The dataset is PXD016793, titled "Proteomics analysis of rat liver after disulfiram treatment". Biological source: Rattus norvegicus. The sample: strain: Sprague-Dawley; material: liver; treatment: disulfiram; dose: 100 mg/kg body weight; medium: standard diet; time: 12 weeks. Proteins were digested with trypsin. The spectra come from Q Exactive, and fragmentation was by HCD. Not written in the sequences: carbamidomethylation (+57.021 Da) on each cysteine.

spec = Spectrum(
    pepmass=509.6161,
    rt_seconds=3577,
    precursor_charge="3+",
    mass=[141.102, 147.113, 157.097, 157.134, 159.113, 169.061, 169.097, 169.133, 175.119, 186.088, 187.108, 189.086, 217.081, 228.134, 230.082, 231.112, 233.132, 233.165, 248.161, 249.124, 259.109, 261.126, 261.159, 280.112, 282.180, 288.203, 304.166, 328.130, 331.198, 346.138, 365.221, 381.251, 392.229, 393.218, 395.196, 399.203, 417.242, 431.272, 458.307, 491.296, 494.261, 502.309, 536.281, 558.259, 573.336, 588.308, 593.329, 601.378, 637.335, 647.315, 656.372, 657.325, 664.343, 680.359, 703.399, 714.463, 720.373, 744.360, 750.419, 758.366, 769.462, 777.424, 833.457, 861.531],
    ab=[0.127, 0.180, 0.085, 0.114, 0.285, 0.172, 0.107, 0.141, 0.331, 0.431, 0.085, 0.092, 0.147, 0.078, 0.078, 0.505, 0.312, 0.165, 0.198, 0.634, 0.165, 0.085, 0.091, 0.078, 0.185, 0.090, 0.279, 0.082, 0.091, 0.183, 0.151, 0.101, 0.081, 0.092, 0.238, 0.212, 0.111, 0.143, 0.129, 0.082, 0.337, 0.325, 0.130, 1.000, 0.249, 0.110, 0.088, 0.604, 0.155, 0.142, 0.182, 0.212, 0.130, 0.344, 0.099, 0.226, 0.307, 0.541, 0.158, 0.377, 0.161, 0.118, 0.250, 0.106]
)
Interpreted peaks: 147.113 [y1], 536.281 [y4], 664.343 [y5], 777.424 [y6], 637.335 [b5], 750.419 [b6], 647.315 [y5-NH3]
Call: IKHEEILQNFQK
Match confidence: good, 90%
PTMs: none
Molecular formula: C69H111N19O20
Calculated mass: 1525.8253 Da
Matched intensity: 8%
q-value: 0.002
Observed mass: 1525.826 Da
Probably mixed in: GQIM[Oxidation]DAVIR/2 at m/z 509.77, with 175.119 [y1], 186.088 [b2], 288.203 [y2], 458.307 [y4], 573.336 [y5], 720.373 [y6], 833.457 [y7]